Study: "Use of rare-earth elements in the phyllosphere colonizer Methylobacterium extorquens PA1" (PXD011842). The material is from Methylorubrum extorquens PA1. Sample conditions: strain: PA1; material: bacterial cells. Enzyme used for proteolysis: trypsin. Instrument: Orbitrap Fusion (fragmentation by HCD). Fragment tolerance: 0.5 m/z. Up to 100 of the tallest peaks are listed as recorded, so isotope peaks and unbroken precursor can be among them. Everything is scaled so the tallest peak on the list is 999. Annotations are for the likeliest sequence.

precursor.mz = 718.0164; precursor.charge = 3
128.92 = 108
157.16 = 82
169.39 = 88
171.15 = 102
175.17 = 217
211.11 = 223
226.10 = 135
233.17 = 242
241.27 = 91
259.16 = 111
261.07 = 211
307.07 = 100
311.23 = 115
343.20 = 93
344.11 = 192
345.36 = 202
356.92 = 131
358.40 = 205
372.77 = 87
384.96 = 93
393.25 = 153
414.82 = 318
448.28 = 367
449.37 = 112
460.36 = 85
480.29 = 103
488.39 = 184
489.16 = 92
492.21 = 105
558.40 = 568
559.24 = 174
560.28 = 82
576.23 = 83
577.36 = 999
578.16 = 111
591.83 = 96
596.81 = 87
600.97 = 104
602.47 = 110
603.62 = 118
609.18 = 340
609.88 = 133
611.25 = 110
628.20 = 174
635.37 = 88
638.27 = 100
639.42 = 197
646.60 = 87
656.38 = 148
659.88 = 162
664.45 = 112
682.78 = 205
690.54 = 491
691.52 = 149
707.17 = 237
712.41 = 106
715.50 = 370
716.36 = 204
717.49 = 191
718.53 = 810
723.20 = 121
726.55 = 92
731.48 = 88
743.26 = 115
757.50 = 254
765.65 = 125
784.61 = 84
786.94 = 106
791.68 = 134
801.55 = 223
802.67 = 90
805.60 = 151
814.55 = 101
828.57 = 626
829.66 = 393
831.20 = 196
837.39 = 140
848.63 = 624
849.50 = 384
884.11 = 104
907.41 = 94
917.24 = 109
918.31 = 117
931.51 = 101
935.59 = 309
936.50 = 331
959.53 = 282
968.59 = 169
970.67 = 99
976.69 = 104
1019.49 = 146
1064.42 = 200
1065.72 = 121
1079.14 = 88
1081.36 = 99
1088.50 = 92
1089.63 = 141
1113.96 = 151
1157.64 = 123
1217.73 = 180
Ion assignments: 175.17 y1, 448.28 y4, 577.36 y5, 690.54 y6, 848.63 y8, 935.59 y9, 602.47 b6, 715.50 b7, 358.40 b7++, 828.57 b8, 414.82 b8++, 959.53 b9, 1217.73 b11, 609.18 b11++, 157.16 y1-H2O, 712.41 precursor-H2O+++, 449.37 y4 M+1, 691.52 y6 M+1, 716.36 b7 M+1, 829.66 b8 M+1, 849.50 y8 M+1
Candidates:
1. ARPGYGLIMEESGTIEGTDR	99%
Modifications: none
Molecular formula: C90H146N26O33S
Theoretical neutral mass: 2151.0266 Da
Intensity explained: 37%
Cleavages seen: 10 of 19
Precursor neutral mass: 2151.027 Da
Stretches of unproven order: A1-G6, G13-T14, G17-D19